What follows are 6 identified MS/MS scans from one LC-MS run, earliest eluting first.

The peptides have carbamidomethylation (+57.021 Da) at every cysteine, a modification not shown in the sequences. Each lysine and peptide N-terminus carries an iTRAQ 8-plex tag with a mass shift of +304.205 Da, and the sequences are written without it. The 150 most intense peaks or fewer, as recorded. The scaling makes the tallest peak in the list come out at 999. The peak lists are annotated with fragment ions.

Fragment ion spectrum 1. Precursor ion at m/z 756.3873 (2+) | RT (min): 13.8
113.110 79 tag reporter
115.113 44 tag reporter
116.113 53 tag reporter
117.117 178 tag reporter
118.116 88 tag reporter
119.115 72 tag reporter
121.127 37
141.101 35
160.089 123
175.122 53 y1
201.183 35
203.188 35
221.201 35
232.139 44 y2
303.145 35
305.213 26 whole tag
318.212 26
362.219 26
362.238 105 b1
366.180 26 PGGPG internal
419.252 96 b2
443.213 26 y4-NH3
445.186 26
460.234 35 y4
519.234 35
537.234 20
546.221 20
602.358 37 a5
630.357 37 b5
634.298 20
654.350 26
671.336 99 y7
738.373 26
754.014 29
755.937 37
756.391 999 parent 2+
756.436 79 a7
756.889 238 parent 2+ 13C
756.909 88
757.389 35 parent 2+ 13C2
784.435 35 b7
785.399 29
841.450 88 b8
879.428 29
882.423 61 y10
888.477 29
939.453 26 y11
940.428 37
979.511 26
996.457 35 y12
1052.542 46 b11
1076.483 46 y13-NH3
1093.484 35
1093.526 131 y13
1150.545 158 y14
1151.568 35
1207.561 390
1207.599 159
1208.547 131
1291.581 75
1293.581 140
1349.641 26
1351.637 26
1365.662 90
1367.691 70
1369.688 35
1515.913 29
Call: GGPGGPGGPGGPMGR [99%]
Matched intensity: 59%
Cleavages seen: 10 of 14

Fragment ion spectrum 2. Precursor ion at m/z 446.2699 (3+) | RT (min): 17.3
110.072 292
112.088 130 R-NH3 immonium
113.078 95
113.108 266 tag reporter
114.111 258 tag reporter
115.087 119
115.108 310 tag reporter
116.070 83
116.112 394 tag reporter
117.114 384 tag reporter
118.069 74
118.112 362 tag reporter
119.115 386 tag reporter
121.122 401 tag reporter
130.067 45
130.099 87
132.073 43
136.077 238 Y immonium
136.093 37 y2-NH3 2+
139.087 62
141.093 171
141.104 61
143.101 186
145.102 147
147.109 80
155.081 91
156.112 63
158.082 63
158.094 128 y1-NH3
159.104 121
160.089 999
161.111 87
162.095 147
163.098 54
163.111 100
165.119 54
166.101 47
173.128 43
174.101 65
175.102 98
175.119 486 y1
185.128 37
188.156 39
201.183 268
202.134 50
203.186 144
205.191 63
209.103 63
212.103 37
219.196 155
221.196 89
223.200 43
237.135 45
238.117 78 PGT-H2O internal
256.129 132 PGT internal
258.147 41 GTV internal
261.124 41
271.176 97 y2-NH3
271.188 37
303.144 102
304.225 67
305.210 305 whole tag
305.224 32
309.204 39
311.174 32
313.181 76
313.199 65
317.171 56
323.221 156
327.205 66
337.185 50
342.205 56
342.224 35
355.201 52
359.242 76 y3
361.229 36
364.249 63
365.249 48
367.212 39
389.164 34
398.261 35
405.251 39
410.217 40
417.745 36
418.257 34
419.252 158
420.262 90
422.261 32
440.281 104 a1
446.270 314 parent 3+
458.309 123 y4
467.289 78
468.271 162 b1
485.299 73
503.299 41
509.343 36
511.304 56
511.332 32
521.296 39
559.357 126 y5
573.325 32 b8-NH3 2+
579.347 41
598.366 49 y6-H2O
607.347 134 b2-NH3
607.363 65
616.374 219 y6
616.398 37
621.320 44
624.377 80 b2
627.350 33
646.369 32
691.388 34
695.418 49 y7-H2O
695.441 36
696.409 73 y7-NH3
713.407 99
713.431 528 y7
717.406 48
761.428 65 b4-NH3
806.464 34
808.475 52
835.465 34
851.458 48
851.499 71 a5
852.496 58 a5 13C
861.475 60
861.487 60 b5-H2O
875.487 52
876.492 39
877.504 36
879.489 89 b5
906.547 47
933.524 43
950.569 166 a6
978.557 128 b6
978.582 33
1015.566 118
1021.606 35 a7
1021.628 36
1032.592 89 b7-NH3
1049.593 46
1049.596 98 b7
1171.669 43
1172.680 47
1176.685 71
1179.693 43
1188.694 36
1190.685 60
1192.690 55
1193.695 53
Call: YRPGTVALR [99%]
Matched intensity: 47%
Cleavages seen: 8 of 8

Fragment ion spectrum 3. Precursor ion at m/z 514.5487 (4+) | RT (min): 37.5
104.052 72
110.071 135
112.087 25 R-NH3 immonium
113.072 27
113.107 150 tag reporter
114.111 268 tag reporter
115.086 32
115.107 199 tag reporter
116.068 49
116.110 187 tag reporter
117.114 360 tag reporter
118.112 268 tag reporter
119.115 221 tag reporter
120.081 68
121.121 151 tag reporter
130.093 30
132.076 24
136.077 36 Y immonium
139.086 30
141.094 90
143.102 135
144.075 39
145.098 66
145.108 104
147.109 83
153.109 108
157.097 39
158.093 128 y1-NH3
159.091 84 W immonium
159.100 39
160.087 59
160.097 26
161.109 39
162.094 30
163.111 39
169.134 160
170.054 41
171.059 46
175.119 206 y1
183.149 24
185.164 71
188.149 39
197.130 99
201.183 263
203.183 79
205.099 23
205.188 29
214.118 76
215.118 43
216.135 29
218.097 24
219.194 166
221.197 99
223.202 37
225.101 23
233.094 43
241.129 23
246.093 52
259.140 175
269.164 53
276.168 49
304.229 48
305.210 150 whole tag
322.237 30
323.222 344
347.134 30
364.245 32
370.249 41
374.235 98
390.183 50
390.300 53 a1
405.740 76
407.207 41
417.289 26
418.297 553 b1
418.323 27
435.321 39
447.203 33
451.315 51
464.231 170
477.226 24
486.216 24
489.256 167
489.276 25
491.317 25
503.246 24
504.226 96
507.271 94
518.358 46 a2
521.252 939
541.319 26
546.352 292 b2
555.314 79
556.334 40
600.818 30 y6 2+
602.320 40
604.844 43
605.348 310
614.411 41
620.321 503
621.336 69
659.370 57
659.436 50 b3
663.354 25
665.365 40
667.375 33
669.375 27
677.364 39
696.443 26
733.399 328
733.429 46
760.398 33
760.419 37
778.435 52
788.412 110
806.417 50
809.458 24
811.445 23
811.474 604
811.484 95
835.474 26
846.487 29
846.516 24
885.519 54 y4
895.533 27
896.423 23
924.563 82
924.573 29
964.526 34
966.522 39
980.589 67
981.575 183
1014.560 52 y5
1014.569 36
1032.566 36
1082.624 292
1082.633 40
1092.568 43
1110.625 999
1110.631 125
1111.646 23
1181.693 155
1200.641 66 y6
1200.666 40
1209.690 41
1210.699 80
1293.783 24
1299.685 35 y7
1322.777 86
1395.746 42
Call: LQLPVWEYKDR [90%]
Matched intensity: 25%
Cleavages seen: 8 of 10

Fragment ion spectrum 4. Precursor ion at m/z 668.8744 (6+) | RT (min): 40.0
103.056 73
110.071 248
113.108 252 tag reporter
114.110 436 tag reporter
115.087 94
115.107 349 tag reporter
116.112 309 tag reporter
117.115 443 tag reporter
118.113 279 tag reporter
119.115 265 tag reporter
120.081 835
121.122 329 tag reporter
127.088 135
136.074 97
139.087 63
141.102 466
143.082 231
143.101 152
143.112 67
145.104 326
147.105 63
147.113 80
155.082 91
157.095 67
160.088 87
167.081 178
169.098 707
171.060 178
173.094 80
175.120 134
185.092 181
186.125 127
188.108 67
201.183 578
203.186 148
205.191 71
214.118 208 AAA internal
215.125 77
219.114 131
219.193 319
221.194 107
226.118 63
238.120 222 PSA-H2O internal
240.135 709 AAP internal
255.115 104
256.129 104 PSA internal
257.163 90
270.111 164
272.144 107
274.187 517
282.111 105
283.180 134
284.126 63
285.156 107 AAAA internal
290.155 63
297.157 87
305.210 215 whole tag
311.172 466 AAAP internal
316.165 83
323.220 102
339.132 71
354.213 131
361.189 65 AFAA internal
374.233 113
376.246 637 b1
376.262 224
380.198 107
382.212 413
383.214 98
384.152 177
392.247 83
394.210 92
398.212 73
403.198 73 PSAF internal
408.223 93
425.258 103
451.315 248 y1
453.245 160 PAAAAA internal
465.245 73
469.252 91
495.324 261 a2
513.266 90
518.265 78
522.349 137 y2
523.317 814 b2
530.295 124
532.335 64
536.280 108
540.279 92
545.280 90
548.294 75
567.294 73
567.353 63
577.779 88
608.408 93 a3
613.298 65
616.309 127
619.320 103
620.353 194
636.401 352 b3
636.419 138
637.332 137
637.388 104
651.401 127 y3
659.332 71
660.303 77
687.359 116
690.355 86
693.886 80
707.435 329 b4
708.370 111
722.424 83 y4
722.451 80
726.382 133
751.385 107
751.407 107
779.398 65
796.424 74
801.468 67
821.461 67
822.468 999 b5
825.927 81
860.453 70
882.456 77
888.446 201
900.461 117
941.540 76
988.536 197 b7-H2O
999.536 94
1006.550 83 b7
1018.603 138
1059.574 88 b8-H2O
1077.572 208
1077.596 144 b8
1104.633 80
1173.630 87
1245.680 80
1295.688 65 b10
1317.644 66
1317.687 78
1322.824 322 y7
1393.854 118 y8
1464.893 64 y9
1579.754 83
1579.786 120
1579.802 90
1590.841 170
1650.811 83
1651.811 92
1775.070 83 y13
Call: AFLADPSAFAAAAPAAAATTAAPAAAAAPAKAEAK [90%]
Matched intensity: 41%
Cleavages seen: 16 of 34

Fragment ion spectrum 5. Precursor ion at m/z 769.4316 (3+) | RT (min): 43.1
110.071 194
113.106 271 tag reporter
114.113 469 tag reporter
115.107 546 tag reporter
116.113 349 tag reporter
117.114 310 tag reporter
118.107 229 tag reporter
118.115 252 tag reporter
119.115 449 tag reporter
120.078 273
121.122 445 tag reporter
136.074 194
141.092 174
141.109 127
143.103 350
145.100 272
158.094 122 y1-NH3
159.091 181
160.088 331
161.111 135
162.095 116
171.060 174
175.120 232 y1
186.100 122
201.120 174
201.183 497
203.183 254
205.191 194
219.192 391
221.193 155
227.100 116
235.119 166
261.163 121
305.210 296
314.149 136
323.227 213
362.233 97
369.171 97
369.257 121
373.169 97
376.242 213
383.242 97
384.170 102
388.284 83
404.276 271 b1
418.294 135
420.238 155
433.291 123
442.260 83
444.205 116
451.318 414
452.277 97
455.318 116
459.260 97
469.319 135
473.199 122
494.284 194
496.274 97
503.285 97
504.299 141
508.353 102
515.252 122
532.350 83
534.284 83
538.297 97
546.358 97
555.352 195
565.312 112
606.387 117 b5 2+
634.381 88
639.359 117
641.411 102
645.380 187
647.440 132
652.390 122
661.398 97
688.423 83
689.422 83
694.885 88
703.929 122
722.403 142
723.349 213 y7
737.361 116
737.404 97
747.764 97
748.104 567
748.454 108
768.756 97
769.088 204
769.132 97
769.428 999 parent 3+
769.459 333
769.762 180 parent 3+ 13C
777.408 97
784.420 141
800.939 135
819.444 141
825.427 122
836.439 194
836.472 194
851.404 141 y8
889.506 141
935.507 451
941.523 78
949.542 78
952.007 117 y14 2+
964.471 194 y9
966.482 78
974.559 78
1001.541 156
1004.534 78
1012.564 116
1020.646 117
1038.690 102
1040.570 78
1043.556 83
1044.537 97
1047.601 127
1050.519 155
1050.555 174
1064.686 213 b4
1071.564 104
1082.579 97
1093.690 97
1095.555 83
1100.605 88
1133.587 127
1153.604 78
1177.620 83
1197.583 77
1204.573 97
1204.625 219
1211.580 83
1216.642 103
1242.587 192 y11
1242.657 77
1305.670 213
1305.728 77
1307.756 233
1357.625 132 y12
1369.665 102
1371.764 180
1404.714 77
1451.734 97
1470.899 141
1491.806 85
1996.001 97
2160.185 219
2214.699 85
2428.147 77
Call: VIKDFMIQGGDFTAR [90%]
Matched intensity: 26%
Cleavages seen: 8 of 14

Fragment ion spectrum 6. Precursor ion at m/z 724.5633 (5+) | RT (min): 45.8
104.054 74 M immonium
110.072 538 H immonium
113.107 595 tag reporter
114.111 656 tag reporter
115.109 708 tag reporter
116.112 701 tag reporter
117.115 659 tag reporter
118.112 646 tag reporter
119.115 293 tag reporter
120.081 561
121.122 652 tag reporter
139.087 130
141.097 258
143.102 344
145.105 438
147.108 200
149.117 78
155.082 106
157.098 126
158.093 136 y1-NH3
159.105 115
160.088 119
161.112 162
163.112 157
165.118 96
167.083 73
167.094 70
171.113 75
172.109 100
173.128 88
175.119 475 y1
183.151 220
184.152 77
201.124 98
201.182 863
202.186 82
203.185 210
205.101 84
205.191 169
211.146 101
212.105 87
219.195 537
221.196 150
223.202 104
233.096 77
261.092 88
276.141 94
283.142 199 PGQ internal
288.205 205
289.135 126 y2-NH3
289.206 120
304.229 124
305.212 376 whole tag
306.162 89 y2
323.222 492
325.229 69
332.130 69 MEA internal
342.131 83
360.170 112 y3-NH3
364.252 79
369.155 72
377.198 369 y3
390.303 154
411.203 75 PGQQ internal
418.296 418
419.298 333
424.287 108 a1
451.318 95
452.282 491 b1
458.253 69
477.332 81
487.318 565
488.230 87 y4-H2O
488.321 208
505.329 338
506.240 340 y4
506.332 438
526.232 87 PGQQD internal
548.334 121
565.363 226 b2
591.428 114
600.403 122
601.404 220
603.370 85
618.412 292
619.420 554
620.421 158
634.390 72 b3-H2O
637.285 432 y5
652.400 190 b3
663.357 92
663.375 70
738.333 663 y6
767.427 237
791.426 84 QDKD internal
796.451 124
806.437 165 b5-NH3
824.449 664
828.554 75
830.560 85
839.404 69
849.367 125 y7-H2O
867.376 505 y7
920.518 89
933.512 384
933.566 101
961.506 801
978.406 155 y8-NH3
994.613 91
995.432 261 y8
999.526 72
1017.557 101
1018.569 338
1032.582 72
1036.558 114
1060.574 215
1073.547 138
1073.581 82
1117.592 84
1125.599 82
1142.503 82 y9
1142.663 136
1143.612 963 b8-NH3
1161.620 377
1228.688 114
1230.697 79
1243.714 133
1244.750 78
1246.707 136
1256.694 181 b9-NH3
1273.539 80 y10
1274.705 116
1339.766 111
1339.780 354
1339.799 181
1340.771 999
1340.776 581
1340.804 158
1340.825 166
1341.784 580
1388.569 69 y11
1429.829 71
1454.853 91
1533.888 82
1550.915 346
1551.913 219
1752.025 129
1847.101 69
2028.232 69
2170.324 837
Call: FLSNGHVTIPGQQDKDMFQETMEAMR [90%]
Matched intensity: 37%
Cleavages seen: 14 of 25

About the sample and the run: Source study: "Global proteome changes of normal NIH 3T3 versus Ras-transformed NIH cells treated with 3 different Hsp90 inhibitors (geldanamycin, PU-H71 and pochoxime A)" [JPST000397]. The sample was sourced from Mus musculus. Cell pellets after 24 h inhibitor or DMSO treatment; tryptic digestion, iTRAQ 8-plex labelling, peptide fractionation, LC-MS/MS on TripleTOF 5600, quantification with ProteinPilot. Sample details: material: cultured fibroblast cells; time: 24 h treatment; medium: DMEM with 10% fetal bovine serum; mixed in run: normal NIH-3T3 and Ras-transformed NIH-3T3 cells treated with vehicle (DMSO), geldanamycin, PU-H71 or pochoxime A. Protein digestion was performed with trypsin. Instrument for these spectra: TripleTOF 5600.